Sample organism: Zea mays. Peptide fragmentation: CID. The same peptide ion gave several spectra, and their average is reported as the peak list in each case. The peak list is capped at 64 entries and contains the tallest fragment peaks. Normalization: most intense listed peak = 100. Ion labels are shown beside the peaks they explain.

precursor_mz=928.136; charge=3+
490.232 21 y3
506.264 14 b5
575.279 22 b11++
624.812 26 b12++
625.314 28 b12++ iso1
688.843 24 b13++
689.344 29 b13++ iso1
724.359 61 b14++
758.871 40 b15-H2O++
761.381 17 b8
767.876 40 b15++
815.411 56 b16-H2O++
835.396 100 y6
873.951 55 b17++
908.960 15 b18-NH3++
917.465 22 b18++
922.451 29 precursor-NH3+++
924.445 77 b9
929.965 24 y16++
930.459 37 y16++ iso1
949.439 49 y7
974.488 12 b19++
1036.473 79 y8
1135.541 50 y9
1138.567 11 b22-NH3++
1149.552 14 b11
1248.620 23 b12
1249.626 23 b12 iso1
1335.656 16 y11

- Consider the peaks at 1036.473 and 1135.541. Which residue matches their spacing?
  The residue matching the gap of 99.068 is valine (V), residue mass 99.068.

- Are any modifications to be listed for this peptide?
  No, none.

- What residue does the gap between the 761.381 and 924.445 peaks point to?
  Here the gap is 163.064, a match for tyrosine (Y) with its residue mass of 163.063.

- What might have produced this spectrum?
  1. HPAVTPASYPQVQASIVSNPTFWER (secure)